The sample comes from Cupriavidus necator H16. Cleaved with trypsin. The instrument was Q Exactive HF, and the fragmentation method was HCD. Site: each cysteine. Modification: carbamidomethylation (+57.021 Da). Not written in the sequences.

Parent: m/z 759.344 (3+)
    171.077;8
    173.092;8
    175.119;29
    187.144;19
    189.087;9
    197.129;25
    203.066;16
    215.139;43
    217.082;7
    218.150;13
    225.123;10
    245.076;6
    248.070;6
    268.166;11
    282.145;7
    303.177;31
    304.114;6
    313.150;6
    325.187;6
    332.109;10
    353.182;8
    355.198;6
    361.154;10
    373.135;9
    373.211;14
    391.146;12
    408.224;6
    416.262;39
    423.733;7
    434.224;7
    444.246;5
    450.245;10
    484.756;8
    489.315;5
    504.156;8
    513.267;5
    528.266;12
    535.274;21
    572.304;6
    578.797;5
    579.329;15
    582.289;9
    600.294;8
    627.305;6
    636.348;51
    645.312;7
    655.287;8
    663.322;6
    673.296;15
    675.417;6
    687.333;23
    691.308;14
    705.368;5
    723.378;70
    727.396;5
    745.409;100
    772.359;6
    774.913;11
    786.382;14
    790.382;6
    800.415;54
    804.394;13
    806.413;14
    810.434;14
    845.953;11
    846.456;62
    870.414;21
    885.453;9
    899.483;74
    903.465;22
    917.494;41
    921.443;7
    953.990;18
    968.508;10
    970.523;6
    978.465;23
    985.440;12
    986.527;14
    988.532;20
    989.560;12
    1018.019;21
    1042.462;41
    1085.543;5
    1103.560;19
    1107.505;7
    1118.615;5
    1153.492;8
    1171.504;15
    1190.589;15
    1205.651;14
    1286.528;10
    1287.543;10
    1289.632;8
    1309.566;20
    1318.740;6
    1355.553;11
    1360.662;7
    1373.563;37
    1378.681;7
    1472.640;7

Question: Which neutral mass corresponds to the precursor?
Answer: Neutral mass = 3 × (m/z − 1.00728) = 2275.010 Da.

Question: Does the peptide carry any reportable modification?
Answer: Yep: oxidation on M15.

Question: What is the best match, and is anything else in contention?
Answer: LTASASCLVSDEGDM(ox)SGYLQR (very high, 99%)

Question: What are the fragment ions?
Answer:
mz,ion
175.119,y1
187.144,a2
197.129,b2-H2O
215.139,b2
268.166,b3-H2O
303.177,y2
332.109,internal-SDE
355.198,b4-H2O
361.154,internal-SCL
373.211,b4
416.262,y3
444.246,b5
513.267,b6-H2O
579.329,y4
636.348,y5
673.296,b7-H2O
691.308,b7
705.368,y6-H2O
723.378,y6
786.382,b8-H2O
804.394,b8
806.413,y7-CH4SO
870.414,y7
885.453,b9-H2O
903.465,b9
921.443,y8-CH4SO
978.465,y9-CH4SO
985.440,y8
1042.462,y9
1107.505,y10-CH4SO
1153.492,y10-H2O
1171.504,y10
1286.528,y11
1309.566,y12-CH4SO
1355.553,y12-H2O
1373.563,y12
1472.640,y13

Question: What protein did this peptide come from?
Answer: Chaperone protein HtpG (htpG, Q0K8D7), residues 542 to 562.

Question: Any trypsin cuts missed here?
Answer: The peptide contains none.

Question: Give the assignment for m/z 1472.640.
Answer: m/z 1472.640, ion y13, the last 13 residues (VSDEGDMSGYLQR), charge 1+.